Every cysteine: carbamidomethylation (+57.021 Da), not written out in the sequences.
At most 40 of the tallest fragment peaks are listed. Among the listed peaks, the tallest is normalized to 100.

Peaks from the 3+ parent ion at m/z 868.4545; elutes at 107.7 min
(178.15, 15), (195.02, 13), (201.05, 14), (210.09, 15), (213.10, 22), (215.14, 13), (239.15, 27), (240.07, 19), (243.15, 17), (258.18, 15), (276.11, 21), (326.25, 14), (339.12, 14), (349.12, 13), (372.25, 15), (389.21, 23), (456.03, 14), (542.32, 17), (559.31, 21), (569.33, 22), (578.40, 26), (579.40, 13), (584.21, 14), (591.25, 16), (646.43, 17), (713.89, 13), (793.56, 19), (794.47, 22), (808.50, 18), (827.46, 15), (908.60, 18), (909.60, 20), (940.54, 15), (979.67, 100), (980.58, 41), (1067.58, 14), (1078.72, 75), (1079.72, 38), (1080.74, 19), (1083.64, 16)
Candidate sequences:
1. QKPQ[+0.9840]ITEEQLETVVADFSGLLEK	45%
2. QKPQITEEQ[+0.9840]LETVVADFSGLLEK	25%
3. Q[+0.9840]KPQITEEQLETVVADFSGLLEK	25%
Localization is not certain.
Fragment ions, assuming the first: y(9) or b(17)++ 979.67; y(10) 1078.72; y(10) iso1 1079.72; b(2)-H2O 239.15; b(5)-H2O 578.40; y(3) 389.21; y(2) 276.11; y(5) 559.31; y(7) 793.56; b(7)-H2O 808.50; y(8) 908.60; b(9)++ or y(5)-NH3 542.32; y(6) 646.43; b(9) 1083.64; y(2)-H2O 258.18; a(3) 326.25; b(12)++ 713.89

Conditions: Enzymatic digestion was performed using trypsin. Fragmentation was done with HCD. MS2 resolution: low (0.5 m/z tolerance).